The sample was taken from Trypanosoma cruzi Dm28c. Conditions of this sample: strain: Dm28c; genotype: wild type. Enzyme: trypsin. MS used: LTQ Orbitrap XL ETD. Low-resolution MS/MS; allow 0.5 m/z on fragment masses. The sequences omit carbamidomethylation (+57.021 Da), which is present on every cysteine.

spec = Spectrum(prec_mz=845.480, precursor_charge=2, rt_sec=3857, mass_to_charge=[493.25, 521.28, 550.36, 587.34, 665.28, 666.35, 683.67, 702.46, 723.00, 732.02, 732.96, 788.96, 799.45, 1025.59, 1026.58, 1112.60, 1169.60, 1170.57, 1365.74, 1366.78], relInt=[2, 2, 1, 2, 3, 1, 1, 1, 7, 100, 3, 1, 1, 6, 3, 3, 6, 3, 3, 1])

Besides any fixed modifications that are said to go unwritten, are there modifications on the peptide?
Negative.

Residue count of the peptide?
Residues: 17.

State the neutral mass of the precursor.
M = (m/z − 1.00728) × 2 = 1688.945 Da.

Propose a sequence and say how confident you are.
GGLPPVGSPLLDEAVLR
Confidence: firm
Not ruled out: -

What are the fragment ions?
b6 at 521.28, y5 at 587.34, b8 at 665.28, b8+i at 666.35, y14-H2O^2 at 723.00, y14^2 at 732.02, y9 at 1025.59, y9+i at 1026.58, y10 at 1112.60, y11 at 1169.60, y11+i at 1170.57, y13 at 1365.74, y13+i at 1366.78